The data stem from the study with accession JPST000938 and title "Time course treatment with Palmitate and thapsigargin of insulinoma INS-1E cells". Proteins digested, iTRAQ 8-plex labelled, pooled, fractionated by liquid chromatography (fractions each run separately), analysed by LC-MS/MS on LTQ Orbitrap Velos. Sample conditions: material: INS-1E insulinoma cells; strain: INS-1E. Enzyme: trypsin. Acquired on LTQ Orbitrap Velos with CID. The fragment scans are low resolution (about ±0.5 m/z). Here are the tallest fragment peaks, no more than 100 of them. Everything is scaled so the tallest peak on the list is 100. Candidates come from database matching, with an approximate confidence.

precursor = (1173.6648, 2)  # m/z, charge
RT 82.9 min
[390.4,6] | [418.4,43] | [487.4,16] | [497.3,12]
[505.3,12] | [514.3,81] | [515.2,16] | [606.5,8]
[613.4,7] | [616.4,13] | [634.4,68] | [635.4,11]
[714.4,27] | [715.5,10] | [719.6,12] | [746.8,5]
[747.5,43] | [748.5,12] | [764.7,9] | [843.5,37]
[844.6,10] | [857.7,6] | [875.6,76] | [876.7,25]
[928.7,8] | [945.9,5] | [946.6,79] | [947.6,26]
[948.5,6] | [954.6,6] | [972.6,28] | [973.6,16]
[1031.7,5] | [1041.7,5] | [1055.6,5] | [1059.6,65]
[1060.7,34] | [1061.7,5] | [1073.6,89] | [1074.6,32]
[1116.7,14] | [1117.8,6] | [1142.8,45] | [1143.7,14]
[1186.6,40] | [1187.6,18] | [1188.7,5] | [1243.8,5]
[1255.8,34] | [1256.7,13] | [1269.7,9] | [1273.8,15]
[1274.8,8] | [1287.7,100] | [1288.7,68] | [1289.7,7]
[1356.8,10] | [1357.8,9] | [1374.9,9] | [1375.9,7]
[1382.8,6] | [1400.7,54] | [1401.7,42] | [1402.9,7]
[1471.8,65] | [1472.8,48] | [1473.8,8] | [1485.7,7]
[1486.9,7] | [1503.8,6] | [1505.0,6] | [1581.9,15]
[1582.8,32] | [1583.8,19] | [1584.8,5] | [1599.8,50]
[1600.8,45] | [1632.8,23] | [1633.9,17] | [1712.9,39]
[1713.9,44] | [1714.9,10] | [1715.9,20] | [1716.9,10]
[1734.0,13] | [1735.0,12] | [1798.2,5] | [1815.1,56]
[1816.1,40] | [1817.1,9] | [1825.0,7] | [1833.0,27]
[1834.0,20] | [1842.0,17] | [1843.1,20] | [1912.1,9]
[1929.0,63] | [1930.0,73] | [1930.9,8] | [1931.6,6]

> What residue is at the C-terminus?
R = arginine.

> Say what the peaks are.
514.3: y4; 613.4: y5 +V; 714.4: y6 +T; 843.5: y7 +E; 972.6: y8 +E; 1073.6: y9 +T; 1186.6: y10 +L; 1287.7: y11 +T; 1400.7: y12 +L; 1471.8: y13 +A; 1599.8: y14 +Q; 1712.9: y15 +I; 1842.0: y16 +E; 1929.0: y17 +S; 418.4: b1 +[iTRAQ8plex]-L; 505.3: b2 +S; 634.4: b3 +E; 747.5: b4 +I; 875.6: b5 +Q; 946.6: b6 +A; 1059.6: b7 +L; 1273.8: b9 +TL; 1374.9: b10 +T; 1503.8: b11 +E; 1632.8: b12 +E; 1734.0: b13 +T; 1833.0: b14 +V; 497.3: y4-NH3; 954.6: y8-H2O; 1055.6: y9-H2O; 1269.7: y11-H2O; 1382.8: y12-H2O; 1581.9: y14-H2O; 1825.0: y16-NH3; 487.4: b2-H2O; 616.4: b3-H2O; 928.7: b6-H2O; 1041.7: b7-H2O; 1142.8: b8-H2O; 1255.8: b9-H2O; 1356.8: b10-H2O; 1715.9: b13-H2O; 1815.1: b14-H2O; 1912.1: b15-H2O; 390.4: a1; 606.5: a3; 719.6: a4; 1031.7: a7; 515.2: y4 M+1; 635.4: b3 M+1; 715.5: y6 M+1; 748.5: b4 M+1; 844.6: y7 M+1; 876.7: b5 M+1; 947.6: b6 M+1; 973.6: y8 M+1; 1060.7: b7 M+1; 1074.6: y9 M+1; 1187.6: y10 M+1; 1274.8: b9 M+1; 1288.7: y11 M+1; 1375.9: b10 M+1; 1401.7: y12 M+1; 1472.8: y13 M+1; 1600.8: y14 M+1; 1633.9: b12 M+1; 1713.9: y15 M+1; 1735.0: b13 M+1; 1816.1: b14-H2O M+1; 1834.0: b14 M+1; 1843.1: y16 M+1

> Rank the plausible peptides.
[iTRAQ8plex]-LSEIQALTLTEETVPLER (highly likely, 90%)

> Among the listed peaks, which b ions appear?
b1, b2, b3, b4, b5, b6, b7, b9, b10, b11, b12, b13 and b14.

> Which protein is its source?
Protein arginine methyltransferase NDUFAF7, mitochondrial (Ndufaf7, Q5XI79, Rattus norvegicus), residues 156 to 173.